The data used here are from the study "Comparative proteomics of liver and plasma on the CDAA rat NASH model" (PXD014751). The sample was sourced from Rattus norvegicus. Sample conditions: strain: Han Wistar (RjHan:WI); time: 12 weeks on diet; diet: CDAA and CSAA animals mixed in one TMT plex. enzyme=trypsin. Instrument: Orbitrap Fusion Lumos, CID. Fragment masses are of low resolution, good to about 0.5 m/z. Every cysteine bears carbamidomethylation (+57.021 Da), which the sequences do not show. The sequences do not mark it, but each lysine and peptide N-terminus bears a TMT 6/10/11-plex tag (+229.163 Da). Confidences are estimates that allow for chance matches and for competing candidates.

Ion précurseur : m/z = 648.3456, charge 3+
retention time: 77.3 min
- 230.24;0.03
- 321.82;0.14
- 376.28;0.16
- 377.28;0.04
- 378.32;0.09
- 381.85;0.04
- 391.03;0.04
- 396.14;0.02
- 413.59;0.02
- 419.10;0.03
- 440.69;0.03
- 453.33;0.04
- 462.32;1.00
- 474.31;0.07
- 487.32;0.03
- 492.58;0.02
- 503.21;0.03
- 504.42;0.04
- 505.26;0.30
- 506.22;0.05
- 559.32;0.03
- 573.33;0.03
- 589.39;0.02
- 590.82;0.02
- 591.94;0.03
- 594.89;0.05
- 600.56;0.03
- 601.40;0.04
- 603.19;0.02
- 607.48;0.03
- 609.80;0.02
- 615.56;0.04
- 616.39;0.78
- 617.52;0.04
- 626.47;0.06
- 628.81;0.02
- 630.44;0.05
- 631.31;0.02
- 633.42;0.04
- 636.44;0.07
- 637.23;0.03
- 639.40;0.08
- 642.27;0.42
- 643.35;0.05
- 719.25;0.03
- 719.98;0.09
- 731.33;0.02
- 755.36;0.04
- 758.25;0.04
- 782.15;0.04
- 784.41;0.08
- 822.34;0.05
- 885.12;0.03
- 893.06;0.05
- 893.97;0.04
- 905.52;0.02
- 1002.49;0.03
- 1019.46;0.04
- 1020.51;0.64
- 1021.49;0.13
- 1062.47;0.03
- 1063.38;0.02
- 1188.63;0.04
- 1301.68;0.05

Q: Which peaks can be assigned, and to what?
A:
462.32,y6(2+)
1020.51,b9
505.26,y2
376.28,y1
321.82,y3(2+)
1021.49,b9+i
378.32,y4(2+)
719.98,b13(2+)
784.41,b14(2+)
1301.68,b12
506.22,y2+i
594.89,b11(2+)
377.28,y1+i
1188.63,b11
559.32,b10(2+)
487.32,y2-H2O
1002.49,b9-H2O
589.39,a4
731.33,b6

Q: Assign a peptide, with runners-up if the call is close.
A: AQSTGGSSDPALHEK
Reliability: 0.99

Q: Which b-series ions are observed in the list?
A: b6, b9, b10, b11, b12, b13 and b14.

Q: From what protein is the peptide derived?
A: Golgin A3 (Golga3, D3ZLD5), residues 1025 to 1039.

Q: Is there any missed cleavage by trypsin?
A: Missed sites: 0.

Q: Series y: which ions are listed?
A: y1, y2, y3, y4 and y6.